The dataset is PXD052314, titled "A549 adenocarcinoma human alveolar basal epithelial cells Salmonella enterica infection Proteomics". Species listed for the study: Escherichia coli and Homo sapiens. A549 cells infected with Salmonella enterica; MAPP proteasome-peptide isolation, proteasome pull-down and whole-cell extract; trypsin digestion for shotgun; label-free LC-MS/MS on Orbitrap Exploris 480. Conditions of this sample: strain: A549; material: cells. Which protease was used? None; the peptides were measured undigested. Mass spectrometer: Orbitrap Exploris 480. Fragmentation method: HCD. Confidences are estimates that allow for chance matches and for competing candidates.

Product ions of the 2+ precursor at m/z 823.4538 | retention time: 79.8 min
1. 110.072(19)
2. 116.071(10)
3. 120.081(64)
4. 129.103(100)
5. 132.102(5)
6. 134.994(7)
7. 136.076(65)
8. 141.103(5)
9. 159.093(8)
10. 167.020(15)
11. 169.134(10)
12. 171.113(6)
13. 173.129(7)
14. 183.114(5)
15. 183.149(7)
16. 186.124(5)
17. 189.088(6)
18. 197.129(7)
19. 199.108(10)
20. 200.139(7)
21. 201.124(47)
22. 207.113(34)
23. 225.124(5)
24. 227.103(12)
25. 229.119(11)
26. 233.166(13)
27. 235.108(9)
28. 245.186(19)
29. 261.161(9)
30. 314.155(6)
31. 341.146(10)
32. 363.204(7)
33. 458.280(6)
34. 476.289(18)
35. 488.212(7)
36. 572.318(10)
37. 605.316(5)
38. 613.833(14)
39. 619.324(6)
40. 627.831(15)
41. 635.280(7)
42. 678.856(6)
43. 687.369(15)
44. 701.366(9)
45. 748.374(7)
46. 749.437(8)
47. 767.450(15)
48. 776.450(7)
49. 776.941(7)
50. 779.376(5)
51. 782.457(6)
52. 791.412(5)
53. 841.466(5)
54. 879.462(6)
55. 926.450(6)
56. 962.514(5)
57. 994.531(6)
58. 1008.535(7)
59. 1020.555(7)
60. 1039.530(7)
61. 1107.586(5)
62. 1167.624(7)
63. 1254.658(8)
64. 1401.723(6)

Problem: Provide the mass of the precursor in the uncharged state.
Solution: M = (m/z − 1.00728) × 2 = 1644.893 Da.

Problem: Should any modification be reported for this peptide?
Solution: No modification to report.

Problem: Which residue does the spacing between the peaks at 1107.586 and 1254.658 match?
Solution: The spacing comes out at 147.072. That corresponds to phenylalanine (F), residue mass 147.068.

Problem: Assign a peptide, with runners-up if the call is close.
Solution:
1) AYKIKYPENFFLL	99%

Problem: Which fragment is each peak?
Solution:
120.081 F immonium
132.102 y1
136.076 Y immonium
207.113 a2
235.108 b2
245.186 y2
341.146 int(PEN)
363.204 b3
458.280 b4-H2O
476.289 b4
488.212 int(PENF)
619.324 b10-NH3++
627.831 b10++
635.280 int(PENFF)
701.366 b11++
749.437 b6-H2O
767.450 b6
879.462 y7
1107.586 b9
1254.658 b10
1401.723 b11

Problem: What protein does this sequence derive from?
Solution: Serine/threonine-protein phosphatase PP1-alpha catalytic subunit (PPP1CA, P62136, Homo sapiens), residues 109 to 121 (not unique: other genes encoding it, 2).